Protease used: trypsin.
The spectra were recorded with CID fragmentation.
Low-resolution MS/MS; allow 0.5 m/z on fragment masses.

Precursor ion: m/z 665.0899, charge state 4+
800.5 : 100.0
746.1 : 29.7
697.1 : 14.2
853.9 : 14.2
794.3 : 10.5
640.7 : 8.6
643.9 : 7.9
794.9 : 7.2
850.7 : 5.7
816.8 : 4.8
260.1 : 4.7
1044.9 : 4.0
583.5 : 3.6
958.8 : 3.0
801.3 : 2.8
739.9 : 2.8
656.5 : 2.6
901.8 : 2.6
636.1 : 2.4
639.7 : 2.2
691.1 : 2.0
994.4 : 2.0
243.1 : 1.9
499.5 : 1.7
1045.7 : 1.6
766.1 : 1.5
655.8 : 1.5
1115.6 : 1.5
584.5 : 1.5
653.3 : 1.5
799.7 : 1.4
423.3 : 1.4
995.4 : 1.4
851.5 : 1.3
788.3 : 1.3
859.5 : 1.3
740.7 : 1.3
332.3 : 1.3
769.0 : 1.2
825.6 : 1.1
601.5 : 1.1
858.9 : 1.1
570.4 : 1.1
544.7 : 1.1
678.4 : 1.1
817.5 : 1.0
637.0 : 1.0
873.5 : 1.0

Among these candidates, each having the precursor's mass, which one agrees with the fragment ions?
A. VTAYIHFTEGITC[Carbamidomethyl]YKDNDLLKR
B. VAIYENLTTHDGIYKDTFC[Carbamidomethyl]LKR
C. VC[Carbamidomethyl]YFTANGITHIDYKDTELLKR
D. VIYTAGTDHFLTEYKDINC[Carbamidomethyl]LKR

C
b and y ions matched: 2 for A, 3 for B, 18 for C and 4 for D.

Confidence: almost certain
Assigned peaks: y9 2+ at 583.5 | y13 2+ at 816.8 | y15 2+ at 901.8 | y16 2+ at 958.8 | y16 3+ at 639.7 | y18 2+ at 1044.9 | y19 3+ at 746.1 | y20 3+ at 800.5 | y21 3+ at 853.9 | b2 at 260.1 | y20-H2O 3+ at 794.3 | y10 2+ or y5-H2O at 640.7 | y18 3+ or y11 2+ at 697.1